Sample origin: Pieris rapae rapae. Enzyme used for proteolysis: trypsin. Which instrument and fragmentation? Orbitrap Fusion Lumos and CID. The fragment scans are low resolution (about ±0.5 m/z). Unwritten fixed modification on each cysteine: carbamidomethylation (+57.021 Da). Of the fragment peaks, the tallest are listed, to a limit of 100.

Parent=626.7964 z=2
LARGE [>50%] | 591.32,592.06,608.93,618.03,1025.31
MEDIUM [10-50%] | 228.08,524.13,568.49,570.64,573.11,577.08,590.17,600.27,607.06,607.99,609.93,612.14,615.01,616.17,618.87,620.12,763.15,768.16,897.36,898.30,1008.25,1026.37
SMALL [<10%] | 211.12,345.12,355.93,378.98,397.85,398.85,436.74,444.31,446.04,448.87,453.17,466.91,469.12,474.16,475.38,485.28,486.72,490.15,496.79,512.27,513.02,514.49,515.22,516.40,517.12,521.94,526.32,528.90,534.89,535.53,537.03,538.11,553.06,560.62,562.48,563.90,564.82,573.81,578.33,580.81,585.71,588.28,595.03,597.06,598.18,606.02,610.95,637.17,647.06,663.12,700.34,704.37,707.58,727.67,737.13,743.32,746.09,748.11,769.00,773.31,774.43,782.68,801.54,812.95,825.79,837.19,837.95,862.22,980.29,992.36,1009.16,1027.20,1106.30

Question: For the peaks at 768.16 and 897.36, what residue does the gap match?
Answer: The gap equals 129.20 and corresponds to glutamate (E), which has a residue mass of 129.04.

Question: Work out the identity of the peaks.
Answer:
b2-NH3: 211.12
b2: 228.08
b4: 485.28
y4: 490.15
y9++: 577.08
prec-H2O++: 618.03
y5: 637.17
b6: 763.15
y6: 768.16
y6 iso1: 769.00
y7: 897.36
y8-NH3: 1008.25
y8-NH3 iso1: 1009.16
y8: 1025.31
y8 iso1: 1026.37
b9: 1106.30

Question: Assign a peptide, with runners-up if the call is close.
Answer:
- VQQEMFDVEK, probability 0.99

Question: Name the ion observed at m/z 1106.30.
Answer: The identity of the m/z 1106.30 peak is b9: the first 9 residues (VQQEMFDVE), charge 1+.